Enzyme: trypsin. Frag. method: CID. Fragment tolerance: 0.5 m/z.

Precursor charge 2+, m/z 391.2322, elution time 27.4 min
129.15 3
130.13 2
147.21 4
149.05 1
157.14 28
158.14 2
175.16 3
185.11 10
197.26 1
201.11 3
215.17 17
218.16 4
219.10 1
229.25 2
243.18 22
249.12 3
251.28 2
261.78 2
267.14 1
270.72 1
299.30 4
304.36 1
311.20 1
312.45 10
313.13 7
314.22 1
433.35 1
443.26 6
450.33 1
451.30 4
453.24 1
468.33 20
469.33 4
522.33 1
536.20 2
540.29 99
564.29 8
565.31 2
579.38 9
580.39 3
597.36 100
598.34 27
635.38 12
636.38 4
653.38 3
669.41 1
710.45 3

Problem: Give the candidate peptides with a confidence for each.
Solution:
- AIEHIAK - almost certain

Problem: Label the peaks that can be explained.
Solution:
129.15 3 y1-18
130.13 2 ?
147.21 4 y1
149.05 1 ?
157.14 28 a2
158.14 2 ?
175.16 3 ?
185.11 10 b2
197.26 1 ?
201.11 3 y2-17
215.17 17 ?
218.16 4 y2
219.10 1 ?
229.25 2 ?
243.18 22 ?
249.12 3 ?
251.28 2 ?
261.78 2 ?
267.14 1 ?
270.72 1 ?
299.30 4 y5(2+)
304.36 1 ?
311.20 1 ?
312.45 10 ?
313.13 7 ?
314.22 1 ?
433.35 1 ?
443.26 6 ?
450.33 1 ?
451.30 4 ?
453.24 1 ?
468.33 20 y4
469.33 4 y4 13C
522.33 1 ?
536.20 2 ?
540.29 99 ?
564.29 8 b5
565.31 2 b5 13C
579.38 9 y5-18
580.39 3 ?
597.36 100 y5
598.34 27 y5 13C
635.38 12 b6
636.38 4 b6 13C
653.38 3 ?
669.41 1 ?
710.45 3 y6

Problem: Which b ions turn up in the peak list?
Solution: b2, b5 and b6.